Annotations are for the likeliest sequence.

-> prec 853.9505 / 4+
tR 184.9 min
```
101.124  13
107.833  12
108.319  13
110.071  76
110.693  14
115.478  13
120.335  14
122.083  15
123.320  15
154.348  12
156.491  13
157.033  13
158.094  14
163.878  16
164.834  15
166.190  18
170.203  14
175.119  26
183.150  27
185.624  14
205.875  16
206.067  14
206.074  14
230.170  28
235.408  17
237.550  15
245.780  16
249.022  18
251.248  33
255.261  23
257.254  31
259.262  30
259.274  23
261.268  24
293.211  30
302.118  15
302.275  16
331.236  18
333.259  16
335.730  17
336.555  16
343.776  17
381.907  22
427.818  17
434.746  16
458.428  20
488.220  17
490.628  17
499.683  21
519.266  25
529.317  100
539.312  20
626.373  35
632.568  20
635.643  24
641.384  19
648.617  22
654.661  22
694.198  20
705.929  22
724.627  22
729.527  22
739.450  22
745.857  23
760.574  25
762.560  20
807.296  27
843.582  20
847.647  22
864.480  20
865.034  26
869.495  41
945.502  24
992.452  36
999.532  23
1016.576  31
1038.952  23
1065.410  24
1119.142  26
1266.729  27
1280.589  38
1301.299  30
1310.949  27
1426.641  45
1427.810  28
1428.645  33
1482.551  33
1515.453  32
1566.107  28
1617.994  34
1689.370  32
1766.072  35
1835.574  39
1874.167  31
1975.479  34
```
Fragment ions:
175.119: y1 +R
519.266: y4 +WSA
992.452: y8
1426.641: y12
529.317: b3 +[TMT6plex]-LGE
626.373: b4 +P
739.450: b5 +I
158.094: y1-17
488.220: y8-17^2
110.071: imm(H)
230.170: whole tag
Potential peptides:
* [TMT6plex]-LGEPIPIDK[TMT6plex]AEDHIFGMVLMNDWSAR (0.90)
Formula: C148[13C]8H244N36[15N]2O43S2
Theoretical neutral mass: 3411.7725 Da
Error: +0.1 ppm
Backbone bonds with an ion: 7 of 25
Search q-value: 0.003
Measured neutral mass: 3411.773 Da
Order not fixed by the main ion series: L1-E3, P6-I14, F15-V18, L19-D22, W23-A25

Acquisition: The sample material stems from Mytilus galloprovincialis. Experimental condition: material: oocytes; multiplexed conditions: seawater control, DMSO 1.5 M, ethylene glycol 1.5 M, each cryoprotectant with flash freezing or monitored slow freezing; fraction: 6. Proteolytic enzyme: trypsin. Acquired on LTQ Orbitrap Elite.